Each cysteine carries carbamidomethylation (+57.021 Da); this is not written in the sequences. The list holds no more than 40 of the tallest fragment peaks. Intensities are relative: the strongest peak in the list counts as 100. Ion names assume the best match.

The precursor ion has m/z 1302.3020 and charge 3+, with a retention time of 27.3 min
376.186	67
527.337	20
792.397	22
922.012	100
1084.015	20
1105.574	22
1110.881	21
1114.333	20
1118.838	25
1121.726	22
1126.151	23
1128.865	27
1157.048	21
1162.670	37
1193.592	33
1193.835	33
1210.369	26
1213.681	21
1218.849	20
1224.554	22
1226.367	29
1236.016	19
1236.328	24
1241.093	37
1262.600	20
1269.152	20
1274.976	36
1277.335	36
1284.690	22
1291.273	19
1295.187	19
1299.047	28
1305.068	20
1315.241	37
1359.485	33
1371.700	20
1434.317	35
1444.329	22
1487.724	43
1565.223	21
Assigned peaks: no ion series assigned
Peptide call: not identified

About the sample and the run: Sample organism: Sus scrofa domesticus. Sows were inseminated with one of three cumulative boar ejaculate fractions (F1 sperm-rich fraction; F2 F1 plus intermediate fraction; F3 F2 plus post-sperm-rich fraction) or left non-inseminated as controls, with five sows per group. Six days later, extracellular vesicles were isolated from oviductal and uterine flushings and their protein cargo was profiled. These runs appear to be oviductal samples, with the four groups coded A–D. Recorded for this sample: strain: Large White x Landrace crossbred sows; time: day 6 after onset of estrus or insemination; method: Agilent 6550 Q-TOF, reversed-phase C18, positive ESI, auto MS/MS. Proteolysis was carried out with trypsin. The spectra were recorded with CID fragmentation.